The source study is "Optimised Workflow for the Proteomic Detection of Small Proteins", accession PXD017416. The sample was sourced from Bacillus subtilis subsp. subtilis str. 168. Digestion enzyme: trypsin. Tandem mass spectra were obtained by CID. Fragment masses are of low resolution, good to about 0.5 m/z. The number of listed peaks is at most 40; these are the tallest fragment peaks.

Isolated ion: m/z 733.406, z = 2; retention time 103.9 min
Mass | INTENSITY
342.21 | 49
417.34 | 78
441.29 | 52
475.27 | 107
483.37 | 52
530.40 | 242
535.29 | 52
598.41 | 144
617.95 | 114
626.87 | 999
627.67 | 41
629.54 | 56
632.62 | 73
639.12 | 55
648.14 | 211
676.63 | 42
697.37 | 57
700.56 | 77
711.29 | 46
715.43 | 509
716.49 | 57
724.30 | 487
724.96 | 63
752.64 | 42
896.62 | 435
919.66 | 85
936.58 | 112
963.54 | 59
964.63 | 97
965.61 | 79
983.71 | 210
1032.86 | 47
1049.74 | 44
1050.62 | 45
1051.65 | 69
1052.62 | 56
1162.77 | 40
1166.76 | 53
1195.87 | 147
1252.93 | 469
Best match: (cam)-GVGPDSPVAVLIER
Assignment confidence: likely
Observed mass: 1464.797 Da
Fragment ions:
* 417.34 = y3+
* 483.37 = b5+
* 530.40 = y4+
* 598.41 = y11++
* 617.95 = y12-H2O++
* 626.87 = y12++
* 629.54 = y5+
* 676.63 = y13++
* 700.56 = y6+
* 724.30 = precursor-H2O++
* 896.62 = y8+
* 936.58 = b10+
* 983.71 = y9+
* 1049.74 = b11+
* 1162.77 = b12+
* 1195.87 = y11+
* 1252.93 = y12+